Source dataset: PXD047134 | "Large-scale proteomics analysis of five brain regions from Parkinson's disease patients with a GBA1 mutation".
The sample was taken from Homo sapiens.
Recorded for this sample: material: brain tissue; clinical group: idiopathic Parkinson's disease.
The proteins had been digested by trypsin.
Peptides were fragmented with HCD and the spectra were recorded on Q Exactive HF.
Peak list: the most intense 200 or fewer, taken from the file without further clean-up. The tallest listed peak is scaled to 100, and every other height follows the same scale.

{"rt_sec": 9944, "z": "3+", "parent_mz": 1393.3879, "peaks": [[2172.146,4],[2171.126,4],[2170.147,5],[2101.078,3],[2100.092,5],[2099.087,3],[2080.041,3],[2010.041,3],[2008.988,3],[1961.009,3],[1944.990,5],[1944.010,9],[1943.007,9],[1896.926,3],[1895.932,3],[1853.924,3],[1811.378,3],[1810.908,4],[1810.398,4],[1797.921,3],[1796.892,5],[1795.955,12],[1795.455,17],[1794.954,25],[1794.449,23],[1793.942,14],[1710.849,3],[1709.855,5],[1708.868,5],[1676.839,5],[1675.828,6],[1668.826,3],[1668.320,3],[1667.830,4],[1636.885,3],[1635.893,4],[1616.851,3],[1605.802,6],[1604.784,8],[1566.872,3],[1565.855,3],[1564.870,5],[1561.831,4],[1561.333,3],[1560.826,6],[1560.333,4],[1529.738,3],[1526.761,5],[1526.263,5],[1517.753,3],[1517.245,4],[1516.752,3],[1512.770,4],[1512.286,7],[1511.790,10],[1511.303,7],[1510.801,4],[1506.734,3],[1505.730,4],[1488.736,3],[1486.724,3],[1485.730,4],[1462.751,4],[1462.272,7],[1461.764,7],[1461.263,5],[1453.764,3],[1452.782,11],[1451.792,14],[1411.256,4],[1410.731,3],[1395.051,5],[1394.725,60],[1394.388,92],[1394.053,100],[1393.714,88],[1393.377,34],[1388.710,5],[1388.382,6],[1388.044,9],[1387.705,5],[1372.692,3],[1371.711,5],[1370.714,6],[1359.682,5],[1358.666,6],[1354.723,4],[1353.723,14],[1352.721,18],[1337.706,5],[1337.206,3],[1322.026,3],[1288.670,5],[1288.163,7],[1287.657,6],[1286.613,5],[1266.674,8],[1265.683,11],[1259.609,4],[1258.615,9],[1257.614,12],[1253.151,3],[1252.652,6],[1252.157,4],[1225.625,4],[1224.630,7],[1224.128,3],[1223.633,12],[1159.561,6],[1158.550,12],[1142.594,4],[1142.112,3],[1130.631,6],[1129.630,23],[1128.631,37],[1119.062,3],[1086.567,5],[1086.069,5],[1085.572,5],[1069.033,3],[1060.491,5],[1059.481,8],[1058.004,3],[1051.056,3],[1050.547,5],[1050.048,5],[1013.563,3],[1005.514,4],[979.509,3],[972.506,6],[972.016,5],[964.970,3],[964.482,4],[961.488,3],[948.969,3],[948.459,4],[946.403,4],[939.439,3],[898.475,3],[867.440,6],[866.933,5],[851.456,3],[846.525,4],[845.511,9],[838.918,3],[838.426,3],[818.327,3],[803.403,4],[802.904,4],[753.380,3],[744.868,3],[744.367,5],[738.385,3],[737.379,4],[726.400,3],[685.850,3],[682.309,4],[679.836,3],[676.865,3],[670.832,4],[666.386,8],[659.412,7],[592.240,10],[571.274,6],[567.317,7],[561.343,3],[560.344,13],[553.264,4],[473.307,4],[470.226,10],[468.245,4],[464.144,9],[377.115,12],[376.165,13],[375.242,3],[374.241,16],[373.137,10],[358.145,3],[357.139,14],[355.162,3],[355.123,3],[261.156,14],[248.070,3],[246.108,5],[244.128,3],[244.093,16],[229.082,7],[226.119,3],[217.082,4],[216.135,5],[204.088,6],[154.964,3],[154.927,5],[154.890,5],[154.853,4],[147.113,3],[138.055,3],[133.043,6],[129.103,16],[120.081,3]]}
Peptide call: SEC[Carbamidomethyl]SKPEQLVVTFVAGYIAGVFC[Carbamidomethyl]AIVSHPADSVVSVLNK
Estimated probability: 0.99
Other candidates: none
Calculated monoisotopic mass: 4177.1228 Da; Mass error: +4.6 ppm; Backbone bonds with an ion: 33 of 38; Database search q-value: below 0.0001; Protein: Solute carrier family 25 member 3 (SLC25A3, Q00325); Organism: Homo sapiens
Fragment ions: 120.081 -> imm F, 129.103 -> y(1)-H2O, 133.043 -> imm C(cam), 147.113 -> y(1), 216.135 -> int(SK), 217.082 -> b(2), 244.128 -> y(2)-NH3, 248.070 -> int(C[Carbamidomethyl]S), 261.156 -> y(2), 355.162 -> int(PEQ), 374.241 -> y(3), 375.242 -> y(3) M+1, 376.165 -> int(C[Carbamidomethyl]SK), 377.115 -> b(3), 464.144 -> b(4), 468.245 -> int(PEQL), 470.226 -> int(PADSV), 473.307 -> y(4), 560.344 -> y(5), 561.343 -> y(5) M+1, 567.317 -> int(PEQLV), 571.274 -> b(10)-NH3++, 592.240 -> b(5), 659.412 -> y(6), 666.386 -> int(PEQLVV), 670.832 -> b(12)-H2O++, 676.865 -> y(13)++, 679.836 -> b(12)++, 726.400 -> y(14)++, 744.367 -> b(13)-H2O++, 744.868 -> b(13)-H2O++ M+1, 753.380 -> b(13)++, 802.904 -> b(14)++, 803.403 -> b(14)++ M+1, 818.327 -> b(7), 838.426 -> b(15)++, 845.511 -> y(8), 866.933 -> b(16)++, 867.440 -> b(16)++ M+1, 898.475 -> y(17)++, 946.403 -> b(8), 948.459 -> b(17)++, 972.016 -> y(18)++, 1013.563 -> y(10)-H2O, 1050.048 -> y(20)++, 1050.547 -> y(20)++ M+1, 1051.056 -> y(20)++ M+2, 1059.481 -> b(9), 1060.491 -> b(9) M+1, 1069.033 -> b(20)++, 1085.572 -> y(21)++, 1086.069 -> y(21)++ M+1, 1086.567 -> y(21)++ M+2, 1128.631 -> y(11), 1129.630 -> y(11) M+1, 1130.631 -> y(11) M+2, 1142.112 -> y(22)++, 1158.550 -> b(10), 1159.561 -> b(10) M+1, 1223.633 -> y(23)++, 1224.128 -> y(23)++ M+1, 1224.630 -> y(23)++ M+2, 1252.157 -> y(24)++, 1252.652 -> y(24)++ M+1, 1253.151 -> y(24)++ M+2, 1257.614 -> b(11), 1258.615 -> b(11) M+1, 1259.609 -> b(11) M+2, 1265.683 -> y(12), 1287.657 -> y(25)++, 1288.163 -> y(25)++ M+1, 1288.670 -> y(25)++ M+2, 1337.206 -> y(26)++, 1337.706 -> y(26)++ M+1, 1352.721 -> y(13), 1353.723 -> y(13) M+1, 1354.723 -> y(13) M+2, 1358.666 -> b(12), 1387.705 -> p-NH3+++, 1388.044 -> p-NH3+++ M+1, 1388.382 -> p-NH3+++ M+2, 1388.710 -> p-NH3+++ M+3, 1393.377 -> p+++, 1393.714 -> p+++ M+1, 1394.053 -> p+++ M+2, 1394.388 -> p+++ M+3, 1410.731 -> y(27)++, 1451.792 -> y(14), 1461.263 -> y(28)++, 1461.764 -> y(28)++ M+1, 1462.272 -> y(28)++ M+2, 1505.730 -> b(13), 1506.734 -> b(13) M+1, 1510.801 -> y(29)++, 1511.303 -> y(29)++ M+1, 1516.752 -> b(28)-H2O++, 1517.245 -> b(28)-H2O++ M+1, 1517.753 -> b(28)-H2O++ M+2, 1560.333 -> y(30)++, 1560.826 -> y(30)++ M+1, 1561.333 -> y(30)++ M+2, 1561.831 -> y(30)++ M+3, 1564.870 -> y(15), 1604.784 -> b(14), 1635.893 -> y(16), 1636.885 -> y(16) M+1, 1675.828 -> b(15), 1676.839 -> b(15) M+1, 1793.942 -> y(34)++, 1794.449 -> y(34)++ M+1, 1794.954 -> y(34)++ M+2, 1795.455 -> y(34)++ M+3, 1895.932 -> b(17), 1896.926 -> b(17) M+1, 1943.007 -> y(18), 1944.010 -> y(18) M+1, 2008.988 -> b(18), 2080.041 -> b(19), 2099.087 -> y(20), 2100.092 -> y(20) M+1, 2101.078 -> y(20) M+2, 2170.147 -> y(21)